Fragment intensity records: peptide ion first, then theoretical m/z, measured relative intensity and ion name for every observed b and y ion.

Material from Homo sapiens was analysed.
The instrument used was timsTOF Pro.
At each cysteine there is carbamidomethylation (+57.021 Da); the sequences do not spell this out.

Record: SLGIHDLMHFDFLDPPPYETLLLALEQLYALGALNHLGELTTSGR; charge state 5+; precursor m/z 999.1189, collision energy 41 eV
420.220=62 "y4"
521.268=59 "y5"
684.865=75 "y13++"
707.335=91 "b12++"
713.376=73 "y14++"
736.399=96 "b7"
763.877=94 "b13++"
769.918=50 "y15++"
805.436=50 "y16++"
820.416=8 "y8"
821.390=92 "b14++"
867.439=49 "b8"
869.917=45 "b15++"
886.968=88 "y17++"
918.443=100 "b16++"
933.500=43 "y9"
943.510=88 "y18++"
966.969=62 "b17++"
1007.539=78 "y19++"
1072.061=64 "y20++"
1113.022=68 "b19++"
1128.603=51 "y21++"
1163.546=48 "b20++"
1164.121=47 "y22++"
1220.088=59 "b21++"
1276.630=60 "b22++"

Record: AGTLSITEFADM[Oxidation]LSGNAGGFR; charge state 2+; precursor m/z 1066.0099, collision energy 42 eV
322.187=62 "y2"
343.198=38 "b4"
379.209=29 "y3"
430.230=33 "b5"
436.230=100 "y4"
507.267=67 "y5"
543.314=67 "b6"
621.310=70 "y6"
644.361=50 "b7"
678.332=39 "y7"
765.364=79 "y8"
773.404=55 "b8"
878.448=46 "y9"
920.472=24 "b9"
991.509=20 "b10"
1025.483=43 "y10"
1106.536=10 "b11"
1140.510=29 "y11"
1211.547=27 "y12"
1358.616=34 "y13"
1366.656=20 "b13"
1453.688=34 "b14"
1487.658=14 "y14"
1510.709=27 "b15"
1588.706=23 "y15"
1695.789=37 "b17"

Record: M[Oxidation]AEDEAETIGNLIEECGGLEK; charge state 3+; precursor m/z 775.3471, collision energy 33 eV
348.122=59 "b3"
446.261=64 "y4"
461.203=99 "y8++"
503.282=42 "y5"
517.745=100 "y9++"
592.192=37 "b5"
631.308=66 "y11++"
663.229=63 "b6"
663.313=50 "y6"
792.272=55 "b7"
792.356=76 "y7"
893.319=21 "b8"
921.398=100 "y8"
931.446=74 "y17++"
1034.482=43 "y9"
1063.425=42 "b10"
1177.468=41 "b11"
1318.631=59 "y12"

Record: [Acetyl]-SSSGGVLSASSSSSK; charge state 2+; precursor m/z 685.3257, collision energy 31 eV
217.082=100 "b2"
630.309=68 "b7"
717.341=75 "b8"
740.342=54 "y8"
1153.570=31 "y13"

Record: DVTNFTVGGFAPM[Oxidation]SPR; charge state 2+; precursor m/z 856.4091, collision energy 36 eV
316.150=36 "b3"
359.204=54 "y3"
577.262=64 "b5"
603.292=58 "y5"
674.329=29 "y6"
678.309=22 "b6"
777.378=57 "b7"
821.397=36 "y7"
834.399=44 "b8"
878.419=37 "y8"
935.440=100 "y9"
1034.509=62 "y10"
1109.526=38 "b11"
1135.556=64 "y11"
1282.625=23 "y12"

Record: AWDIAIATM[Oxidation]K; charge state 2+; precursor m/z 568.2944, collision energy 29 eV
258.124=72 "b2"
294.148=61 "y2"
373.151=65 "b3"
395.196=41 "y3"
466.233=59 "y4"
486.235=65 "b4"
557.272=65 "b5"
579.317=57 "y5"
650.354=82 "y6"
670.356=100 "b6"
763.438=87 "y7"
878.465=55 "y8"

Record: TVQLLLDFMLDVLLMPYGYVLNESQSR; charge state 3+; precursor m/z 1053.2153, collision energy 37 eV
262.151=47 "y2"
329.182=66 "b3"
442.266=82 "b4"
477.242=57 "y4"
555.350=100 "b5"
606.284=30 "y5"
668.434=50 "b6"
706.844=51 "y12++"
783.461=67 "b7"
828.906=75 "y14++"
833.411=41 "y7"
885.448=54 "y15++"
930.529=35 "b8"
932.480=35 "y8"
934.982=10 "y16++"
1061.570=31 "b9"
1095.543=37 "y9"
1289.681=17 "b11"
1302.148=37 "y22++"
1388.749=38 "b12"
1412.680=72 "y12"

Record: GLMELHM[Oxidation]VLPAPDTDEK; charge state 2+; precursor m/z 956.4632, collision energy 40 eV
391.182=69 "y3"
492.230=65 "y4"
681.339=58 "b6"
704.310=100 "y6"
1040.527=21 "b9"
1231.588=50 "y11"

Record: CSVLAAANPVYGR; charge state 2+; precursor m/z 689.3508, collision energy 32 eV
248.070=47 "b2"
347.138=77 "b3"
460.222=33 "b4"
494.272=28 "y4"
531.260=32 "b5"
591.325=66 "y5"
602.297=42 "b6"
673.334=29 "b7"
705.368=41 "y6"
776.405=100 "y7"
787.377=26 "b8"
847.442=88 "y8"
918.479=59 "y9"
983.498=17 "b10"
1031.563=49 "y10"
1130.632=20 "y11"
1217.664=17 "y12"

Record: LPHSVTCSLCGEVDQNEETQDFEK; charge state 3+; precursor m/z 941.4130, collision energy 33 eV
423.224=45 "y3"
498.253=84 "b9++"
538.251=43 "y4"
634.276=97 "y10++"
635.351=47 "b6"
671.300=100 "b12++"
720.834=97 "b13++"
767.357=67 "y6"
834.355=73 "y14++"
1028.441=53 "b18++"
1078.965=21 "b19++"

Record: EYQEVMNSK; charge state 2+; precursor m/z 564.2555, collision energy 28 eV
348.188=63 "y3"
421.172=68 "b3"
479.228=58 "y4"
578.297=57 "y5"
707.339=100 "y6"
835.398=50 "y7"

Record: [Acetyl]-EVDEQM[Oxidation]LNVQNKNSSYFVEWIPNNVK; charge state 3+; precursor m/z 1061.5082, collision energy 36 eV
435.745=100 "y7++"
474.267=92 "y4"
571.320=48 "y5"
684.404=37 "y6"
743.846=19 "b12++"
870.483=56 "y7"
887.899=66 "b15++"
999.526=45 "y8"
1042.965=47 "b17++"
1092.499=55 "b18++"
1098.594=32 "y9"
1157.021=45 "b19++"
1250.060=87 "b20++"
1306.602=29 "b21++"

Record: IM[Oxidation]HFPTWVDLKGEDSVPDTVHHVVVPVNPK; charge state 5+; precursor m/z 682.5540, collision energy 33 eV
358.208=49 "y3"
398.186=67 "b3"
465.221=70 "b7++"
545.254=58 "b4"
554.330=77 "y5"
563.330=55 "y10++"
653.398=34 "y6"
743.354=38 "b6"
752.466=40 "y7"
769.428=100 "y14++"
785.890=44 "b13++"
843.403=24 "b14++"
851.535=25 "y8"
929.434=15 "b7"
984.513=57 "y18++"
988.594=38 "y9"
1143.529=25 "b9"

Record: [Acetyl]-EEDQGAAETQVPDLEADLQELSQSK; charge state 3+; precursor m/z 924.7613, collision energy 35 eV
680.851=100 "y12++"
819.421=77 "y7"
1047.532=66 "y9"
1086.537=7 "y20++"